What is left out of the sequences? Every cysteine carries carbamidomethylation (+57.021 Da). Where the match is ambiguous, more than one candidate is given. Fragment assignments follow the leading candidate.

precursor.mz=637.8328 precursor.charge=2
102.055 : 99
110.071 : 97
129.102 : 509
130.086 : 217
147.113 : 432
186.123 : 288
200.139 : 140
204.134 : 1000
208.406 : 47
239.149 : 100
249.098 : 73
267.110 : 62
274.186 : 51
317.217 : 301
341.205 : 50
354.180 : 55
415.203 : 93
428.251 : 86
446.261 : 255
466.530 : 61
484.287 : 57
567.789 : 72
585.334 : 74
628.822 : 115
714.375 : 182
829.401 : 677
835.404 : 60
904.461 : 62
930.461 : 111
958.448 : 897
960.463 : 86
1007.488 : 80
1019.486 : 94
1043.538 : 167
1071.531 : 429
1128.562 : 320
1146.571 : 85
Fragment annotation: imm(E) = 102.055; y1-18 = 129.102; y1-17 = 130.086; y1 = 147.113; y2-18 = 186.123; y2 = 204.134; b2-17 = 239.149; y3 = 317.217; b3-17 = 354.180; b7^2 = 415.203; y4-18 = 428.251; y4 = 446.261; b4 = 484.287; b5 = 585.334; precursor-18^2 = 628.822; b6 = 714.375; b7 = 829.401; y8 = 904.461; b8 = 958.448; y9 = 1019.486; a9 = 1043.538; b9 = 1071.531; b10 = 1128.562
Putative peptide: VRDLTEDELGK
Match confidence: 99%
Mods: none
Chemical formula: C53H91N15O21
Error: -0.3 ppm
Share of listed intensity explained: 86%
Backbone bonds with an ion: 9 of 10
Protein match: Small ribosomal subunit protein uS13 (rpsM, A0ABM5M3P9)
Location: 45-55
Organism: Bacillus atrophaeus
Order not shown by the fragments: V1-R2

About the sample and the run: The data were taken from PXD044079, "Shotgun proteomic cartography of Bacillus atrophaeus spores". Origin (species): Bacillus atrophaeus ATCC 9372. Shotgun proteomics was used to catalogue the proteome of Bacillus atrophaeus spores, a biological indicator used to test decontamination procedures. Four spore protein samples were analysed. Experimental condition: strain: ATCC 9372; material: spores; extract: SDS-PAGE single band, trypsin digest. The digestion used trypsin. Recorded on Q Exactive HF.